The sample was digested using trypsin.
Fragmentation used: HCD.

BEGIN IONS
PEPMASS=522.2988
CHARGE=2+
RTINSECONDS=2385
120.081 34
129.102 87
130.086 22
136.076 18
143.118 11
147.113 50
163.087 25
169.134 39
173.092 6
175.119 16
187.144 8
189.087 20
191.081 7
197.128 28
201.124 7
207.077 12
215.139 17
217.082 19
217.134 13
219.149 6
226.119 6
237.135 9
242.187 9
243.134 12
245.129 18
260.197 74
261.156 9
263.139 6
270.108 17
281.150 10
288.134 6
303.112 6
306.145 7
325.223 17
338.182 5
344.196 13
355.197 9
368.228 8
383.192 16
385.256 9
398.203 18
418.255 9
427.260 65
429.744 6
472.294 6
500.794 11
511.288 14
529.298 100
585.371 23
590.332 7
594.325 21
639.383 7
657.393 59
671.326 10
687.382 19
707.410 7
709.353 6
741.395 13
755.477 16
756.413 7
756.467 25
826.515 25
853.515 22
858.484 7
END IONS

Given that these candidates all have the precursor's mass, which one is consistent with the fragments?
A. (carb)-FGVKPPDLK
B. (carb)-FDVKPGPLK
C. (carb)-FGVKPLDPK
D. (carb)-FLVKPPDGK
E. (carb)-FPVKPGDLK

E, namely (carb)-FPVKPGDLK. A count of matched b and y ions gives 5 for A, 5 for B, 4 for C, 4 for D and 9 for E.

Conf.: almost certain
Ions assigned: {"529.30": "y5", "129.10": "y1-H2O", "260.20": "y2", "427.26": "y8++", "657.39": "y6", "147.11": "y1", "169.13": "int PV-CO", "120.08": "imm. F", "197.13": "int PV", "163.09": "a1", "756.47": "y7", "130.09": "y1-NH3", "853.52": "y8", "594.33": "int PVKPGD", "398.20": "int KPGD", "270.11": "int PGD", "325.22": "int PVK", "383.19": "int PGDL", "511.29": "y5-H2O", "418.26": "y8-H2O++", "242.19": "y2-H2O", "191.08": "b1", "639.38": "y6-H2O", "288.13": "b2"}